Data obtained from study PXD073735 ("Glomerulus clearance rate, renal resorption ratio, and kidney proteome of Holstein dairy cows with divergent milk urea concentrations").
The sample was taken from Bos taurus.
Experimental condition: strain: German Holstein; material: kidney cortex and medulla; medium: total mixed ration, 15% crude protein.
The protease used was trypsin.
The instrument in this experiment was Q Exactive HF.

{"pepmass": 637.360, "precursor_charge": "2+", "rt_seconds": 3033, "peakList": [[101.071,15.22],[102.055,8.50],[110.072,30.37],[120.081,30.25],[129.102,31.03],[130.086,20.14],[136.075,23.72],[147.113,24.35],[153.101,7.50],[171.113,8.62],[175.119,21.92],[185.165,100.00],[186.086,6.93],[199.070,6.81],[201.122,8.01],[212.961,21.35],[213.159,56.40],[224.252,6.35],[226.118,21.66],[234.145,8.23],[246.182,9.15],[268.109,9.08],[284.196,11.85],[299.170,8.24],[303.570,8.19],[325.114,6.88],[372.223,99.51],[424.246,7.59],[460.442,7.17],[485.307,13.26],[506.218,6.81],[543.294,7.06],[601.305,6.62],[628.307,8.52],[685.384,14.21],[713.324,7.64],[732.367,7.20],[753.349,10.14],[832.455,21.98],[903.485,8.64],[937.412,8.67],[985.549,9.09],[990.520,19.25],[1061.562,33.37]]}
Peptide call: VIASAFAQ[Deamidated]IPQK (98%)
Modifications: deamidation on Q8; Formula: C59H96N14O17; Bonds covered: 8 of 11; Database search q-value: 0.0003; Measured neutral mass: 1272.705 Da; Residues the ladder does not order: V1-I2, A7-Q8, P10-Q11
Assigned peaks: y1 = 147.113 | y3 = 372.223 | y4 = 485.307 | y6 = 685.384 | y7 = 832.455 | y8 = 903.485 | y9 = 990.520 | y10 = 1061.562 | b2 = 213.159 | b3 = 284.196 | y1-18 = 129.102 | y1-17 = 130.086 | a2 = 185.165 | internal PQ = 226.118 | imm. Q = 101.071 | imm. F = 120.081